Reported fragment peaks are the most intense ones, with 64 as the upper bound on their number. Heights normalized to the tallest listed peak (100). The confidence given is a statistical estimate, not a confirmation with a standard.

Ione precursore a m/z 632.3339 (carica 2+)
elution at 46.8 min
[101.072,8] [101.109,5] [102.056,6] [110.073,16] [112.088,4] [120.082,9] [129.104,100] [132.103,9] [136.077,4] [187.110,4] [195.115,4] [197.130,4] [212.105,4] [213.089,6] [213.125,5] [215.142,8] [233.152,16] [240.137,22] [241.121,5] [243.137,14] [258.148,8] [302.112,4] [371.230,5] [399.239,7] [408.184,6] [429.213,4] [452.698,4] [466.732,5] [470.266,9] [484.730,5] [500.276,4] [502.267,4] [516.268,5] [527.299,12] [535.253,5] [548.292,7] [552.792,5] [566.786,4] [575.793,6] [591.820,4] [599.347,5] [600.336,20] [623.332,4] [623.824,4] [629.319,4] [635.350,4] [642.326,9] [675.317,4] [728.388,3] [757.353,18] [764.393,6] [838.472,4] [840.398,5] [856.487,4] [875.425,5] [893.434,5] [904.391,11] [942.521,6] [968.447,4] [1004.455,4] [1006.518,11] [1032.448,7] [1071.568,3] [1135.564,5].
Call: KELEEKVM[Oxidation]EL (99%)
Mods: oxidation on M8
Theoretical neutral mass: 1262.6428 Da
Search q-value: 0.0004
Source protein: Protein 4.1 (EPB41, P11171)
Position in protein: 361-370
Taxon: Homo sapiens
Measured neutral mass: 1262.653 Da
Peak identities:
* 101.109 = a1
* 102.056 = immonium E
* 132.103 = y1
* 240.137 = b2-H2O
* 241.121 = b2-NH3
* 243.137 = y2-H2O
* 258.148 = b2
* 371.230 = b3
* 408.184 = y3
* 500.276 = b4
* 502.267 = b8++
* 566.786 = b9++
* 600.336 = precursor-CH4SO++
* 623.332 = precursor-H2O++
* 623.824 = precursor-NH3++
* 629.319 = b5
* 635.350 = y5
* 764.393 = y6
* 838.472 = b7-H2O
* 856.487 = b7
* 875.425 = y7-H2O
* 893.434 = y7
* 942.521 = y8-CH4SO
* 1006.518 = y8
* 1071.568 = y9-CH4SO
* 1135.564 = y9
Further peaks fit a co-eluting peptide: REIQDDM[Oxidation]QTL (2+, m/z 632.80): y2 233.152, b3 399.239, b4 527.299, b5 642.326, b6 757.353, b7 904.391, b8 1032.448

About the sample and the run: Sample organism: Homo sapiens. The sample: strain: HAP1; material: cultured cells; extract: HLA class I immunopeptides (W6/32 immunoprecipitation). These are peptides measured without any protease digest. Recorded with HCD fragmentation (instrument: Q Exactive HF).